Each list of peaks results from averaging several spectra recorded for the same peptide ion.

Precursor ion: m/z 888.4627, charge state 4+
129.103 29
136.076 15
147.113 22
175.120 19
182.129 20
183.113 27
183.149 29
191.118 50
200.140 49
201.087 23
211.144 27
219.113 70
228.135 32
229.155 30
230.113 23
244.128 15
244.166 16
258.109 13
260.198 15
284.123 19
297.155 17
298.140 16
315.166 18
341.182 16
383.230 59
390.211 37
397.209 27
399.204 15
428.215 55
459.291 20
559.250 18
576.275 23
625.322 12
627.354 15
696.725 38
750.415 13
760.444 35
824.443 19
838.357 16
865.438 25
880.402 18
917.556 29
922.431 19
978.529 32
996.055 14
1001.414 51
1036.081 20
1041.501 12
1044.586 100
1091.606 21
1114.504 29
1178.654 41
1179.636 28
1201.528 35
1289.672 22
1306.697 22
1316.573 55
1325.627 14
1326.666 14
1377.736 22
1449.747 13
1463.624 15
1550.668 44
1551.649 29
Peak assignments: y1 (147.113) | y2 (260.198) | y4 (459.291) | y6 (750.415) | y7 (865.438) | y8 (978.529) | y9 (1091.606) | y10 (1178.654) | y12 (1377.736) | b3 (258.109) | b12 (1306.697) | y1-H2O (129.103) | b12-NH3 (1289.672) | a3 (230.113) | Imm-Y (136.076)
Leading candidate: AN(deam)ALRQLAPWSPQPDKAEQAAQSLLDQYAQLK (0.90)
Modifications: deamidation on N2
Molecular formula: C157H248N44O50
Calculated monoisotopic mass: 3549.8216 Da
Bond coverage: 11 of 31
Protein's organism: Escherichia coli
Stretches of unproven order: A1-A3, L4-P12, Q13-A20, A21-Q22, Q27-Y28, A29-Q30

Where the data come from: Source organism: Escherichia coli. Fragment ions were generated by HCD.